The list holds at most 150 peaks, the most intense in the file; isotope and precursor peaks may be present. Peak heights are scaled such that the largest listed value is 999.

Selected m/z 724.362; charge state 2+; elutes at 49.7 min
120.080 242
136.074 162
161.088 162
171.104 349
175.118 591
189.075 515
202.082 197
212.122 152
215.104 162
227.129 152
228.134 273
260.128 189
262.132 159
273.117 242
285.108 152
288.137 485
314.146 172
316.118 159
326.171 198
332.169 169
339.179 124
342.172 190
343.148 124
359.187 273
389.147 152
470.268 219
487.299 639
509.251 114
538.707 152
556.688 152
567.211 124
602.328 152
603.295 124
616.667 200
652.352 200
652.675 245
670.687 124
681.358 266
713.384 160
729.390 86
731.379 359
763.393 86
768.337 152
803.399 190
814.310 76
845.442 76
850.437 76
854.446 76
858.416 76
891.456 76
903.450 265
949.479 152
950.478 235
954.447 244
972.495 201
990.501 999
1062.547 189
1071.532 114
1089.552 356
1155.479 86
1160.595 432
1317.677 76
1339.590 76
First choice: MGVAVSTAEDVAAAR [99%]
Calculated monoisotopic mass: 1446.7137 Da
Share of listed intensity explained: 38%
Bonds covered: 8 of 14
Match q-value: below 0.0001
From protein: Formate-dependent phosphoribosylglycinamide formyltransferase (purT, Q8NM23)
Protein positions: 374-388
Organism: Corynebacterium glutamicum
Observed mass: 1446.709 Da
Peak labels:
175.118 → y1
487.299 → y5
602.328 → y6
731.379 → y7
903.450 → y9
990.501 → y10
1089.552 → y11
1160.595 → y12
288.137 → b3
470.268 → y5-17
972.495 → y10-18
1071.532 → y11-18
228.134 → internal GVA

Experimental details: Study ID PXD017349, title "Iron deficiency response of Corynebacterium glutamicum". The sample was obtained from Corynebacterium glutamicum ATCC 13032. Sample details: strain: ATCC 13032; genotype: wild type; material: cells; medium: glucose minimal medium; time: late exponential phase; treatment: regular iron; dose: 36 µM iron. Proteins were subjected to digestion with trypsin. Acquired on TripleTOF 6600.